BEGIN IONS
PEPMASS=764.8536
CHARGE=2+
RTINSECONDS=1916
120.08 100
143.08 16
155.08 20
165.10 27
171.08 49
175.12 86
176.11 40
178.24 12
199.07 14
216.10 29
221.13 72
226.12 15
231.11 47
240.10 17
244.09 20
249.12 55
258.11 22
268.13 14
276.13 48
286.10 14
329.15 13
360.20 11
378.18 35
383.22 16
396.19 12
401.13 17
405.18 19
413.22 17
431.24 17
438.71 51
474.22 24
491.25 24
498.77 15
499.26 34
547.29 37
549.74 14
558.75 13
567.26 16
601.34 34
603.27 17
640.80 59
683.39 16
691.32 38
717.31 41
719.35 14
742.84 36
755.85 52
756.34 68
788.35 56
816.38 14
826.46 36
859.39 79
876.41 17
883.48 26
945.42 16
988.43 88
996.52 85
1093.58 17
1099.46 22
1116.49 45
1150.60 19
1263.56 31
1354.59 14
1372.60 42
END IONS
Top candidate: FTFQEAANEC(cam)RR
Assignment confidence: high
Elemental formula: C64H97N21O21S; Explained intensity: 64%; Bonds covered: 6 of 11; Organism: Homo sapiens; Stretches of unproven order: Q4-E5, A6-E9, C10-R11
Annotated peaks:
| m/z | ion |
|---|---|
| 120.08 | imm(F) |
| 143.08 | internal AA |
| 175.12 | y1 |
| 216.10 | internal NE-CO |
| 221.13 | a2 |
| 231.11 | b2-H2O |
| 240.10 | internal QE-H2O |
| 244.09 | internal NE |
| 249.12 | b2 |
| 258.11 | internal QE |
| 276.13 | internal FQ |
| 329.15 | internal QEA |
| 378.18 | b3-H2O |
| 396.19 | b3 |
| 405.18 | internal FQE |
| 438.71 | y7 2+ |
| 474.22 | y3-NH3 |
| 491.25 | y3 |
| 558.75 | y9-NH3 2+ |
| 567.26 | y9 2+ |
| 603.27 | y4-NH3 |
| 640.80 | y10 2+ |
| 691.32 | y11 2+ |
| 717.31 | y5-NH3 |
| 755.85 | prec-H2O 2+ |
| 756.34 | prec-NH3 2+ |
| 788.35 | y6-NH3 |
| 859.39 | y7-NH3 |
| 876.41 | y7 |
| 988.43 | y8-NH3 |
| 1116.49 | y9-NH3 |
| 1263.56 | y10-NH3 |
| 1354.59 | b11 |

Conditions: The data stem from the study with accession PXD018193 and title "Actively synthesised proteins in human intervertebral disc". Origin (species): Homo sapiens. Sample conditions: material: nucleus pulposus; treatment: ex vivo explant culture with heavy arginine and lysine in hypoxia (1% oxygen); time: 7 days; medium: arginine- and lysine-free alpha-MEM with 10% dialysed FBS, Arg6 and Lys4. enzyme=trypsin. Acquired on Orbitrap Fusion Lumos with HCD.